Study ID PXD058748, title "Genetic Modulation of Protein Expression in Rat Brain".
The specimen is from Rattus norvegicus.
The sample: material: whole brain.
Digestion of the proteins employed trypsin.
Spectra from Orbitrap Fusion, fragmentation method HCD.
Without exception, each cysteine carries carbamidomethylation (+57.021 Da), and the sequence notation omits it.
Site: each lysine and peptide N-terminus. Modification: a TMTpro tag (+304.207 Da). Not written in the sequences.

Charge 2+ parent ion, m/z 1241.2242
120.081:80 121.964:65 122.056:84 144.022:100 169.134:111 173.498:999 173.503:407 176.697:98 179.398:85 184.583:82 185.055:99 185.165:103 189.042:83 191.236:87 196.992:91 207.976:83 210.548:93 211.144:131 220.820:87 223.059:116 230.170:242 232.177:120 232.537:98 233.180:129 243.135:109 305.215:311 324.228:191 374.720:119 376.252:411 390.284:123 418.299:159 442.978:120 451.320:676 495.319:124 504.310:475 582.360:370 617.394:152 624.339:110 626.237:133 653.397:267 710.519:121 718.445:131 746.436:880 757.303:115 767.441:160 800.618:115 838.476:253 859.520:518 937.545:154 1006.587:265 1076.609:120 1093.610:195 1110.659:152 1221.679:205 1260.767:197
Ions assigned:
746.44 b4+
451.32 y1+
859.52 b5+
504.31 b2+
376.25 b1+
582.36 y2+
305.22 whole tag
653.40 y3+
1006.59 b6+
838.48 y5+
1221.68 b8+
1260.77 y9+
324.23 int PLL
767.44 y4+
937.55 y6+
617.39 b3+
718.45 a4+
211.14 int PL
243.14 int LE
120.08 imm F
Best hit: AQLELFSQPLLVANAMK
Reliability: secure, 99%
Mods: only the fixed ones | Formula: C101[13C]14H191N23[15N]4O30S | Monoisotopic mass: 2480.4322 Da | Mass error: +0.7 ppm | Matched intensity: 53% | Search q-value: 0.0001 | Species: Rattus norvegicus